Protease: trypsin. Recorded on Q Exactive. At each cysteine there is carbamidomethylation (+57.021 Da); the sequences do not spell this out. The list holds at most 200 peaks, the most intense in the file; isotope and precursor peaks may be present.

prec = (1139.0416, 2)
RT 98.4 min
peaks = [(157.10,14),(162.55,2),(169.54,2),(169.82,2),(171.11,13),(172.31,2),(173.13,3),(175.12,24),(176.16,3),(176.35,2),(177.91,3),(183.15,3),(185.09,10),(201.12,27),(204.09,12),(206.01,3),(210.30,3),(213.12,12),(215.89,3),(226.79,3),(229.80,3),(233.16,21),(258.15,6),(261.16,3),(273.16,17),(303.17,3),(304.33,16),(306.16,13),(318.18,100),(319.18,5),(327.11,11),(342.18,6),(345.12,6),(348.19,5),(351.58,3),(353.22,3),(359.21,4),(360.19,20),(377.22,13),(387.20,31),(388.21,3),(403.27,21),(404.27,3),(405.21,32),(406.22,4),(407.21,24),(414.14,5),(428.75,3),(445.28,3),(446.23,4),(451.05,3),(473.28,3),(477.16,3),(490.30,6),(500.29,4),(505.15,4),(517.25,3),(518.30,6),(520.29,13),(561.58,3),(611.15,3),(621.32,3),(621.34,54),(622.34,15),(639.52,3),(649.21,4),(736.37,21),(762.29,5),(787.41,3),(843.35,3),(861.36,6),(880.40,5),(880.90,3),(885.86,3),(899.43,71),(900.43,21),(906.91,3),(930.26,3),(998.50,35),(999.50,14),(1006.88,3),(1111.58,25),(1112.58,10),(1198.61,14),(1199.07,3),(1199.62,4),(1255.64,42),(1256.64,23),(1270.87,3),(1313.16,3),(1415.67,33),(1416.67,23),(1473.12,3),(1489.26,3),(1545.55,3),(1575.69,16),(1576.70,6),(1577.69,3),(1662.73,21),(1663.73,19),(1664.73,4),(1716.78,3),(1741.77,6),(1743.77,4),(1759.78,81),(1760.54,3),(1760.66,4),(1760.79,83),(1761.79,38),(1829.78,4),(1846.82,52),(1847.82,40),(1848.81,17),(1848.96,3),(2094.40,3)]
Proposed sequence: LGFISPSCCGSLVYDTLTMR, probability 0.99
Modifications: only the fixed ones; Theoretical neutral mass: 2276.0639 Da; Intensity explained: 79%; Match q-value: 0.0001; Neutral mass: 2276.069 Da; Order not shown by the fragments: L1-G2
Peaks accounted for: 318.18 is b3, 1760.79 is y15 isotope, 1759.78 is y15, 899.43 is y7, 621.34 is y5, 1846.82 is y16, 1255.64 is y11, 1847.82 is y16 isotope, 1761.79 is y15 2nd isotope, 998.50 is y8, 1415.67 is y12, 405.21 is int(GFIS), 201.12 is int(IS), 1111.58 is y9, 407.21 is y3, 175.12 is y1, 1256.64 is y11 isotope, 1416.67 is y12 isotope, 233.16 is int(FI-CO), 736.37 is y6, 900.43 is y7 isotope, 1662.73 is y14, 1663.73 is y14 isotope, 1848.81 is y16 2nd isotope, 1575.69 is y13, 622.34 is y5 isotope, 157.10 is int(SP-CO), 1198.61 is y10, 999.50 is y8 isotope, 306.16 is y2, 171.11 is b2, 520.29 is y4, 327.11 is int(PSC-H2O), 185.09 is int(SP), 1112.58 is y9 isotope, 1741.77 is y15-H2O, 490.30 is a5, 518.30 is b5, 1576.70 is y13 isotope, 345.12 is int(PSC), 258.15 is int(GSL), 319.18 is b3 isotope, 348.19 is int(FIS), 880.40 is y15++, 1199.62 is y10 isotope, 500.29 is b5-H2O, 649.21 is int(PSCCGS), 406.22 is int(GFIS) isotope, 1829.78 is y16-NH3, 1664.73 is y14 2nd isotope, 505.15 is int(PSCC), 261.16 is int(FI), 1577.69 is y13 2nd isotope, 880.90 is y15++ isotope, 173.13 is int(IS-CO)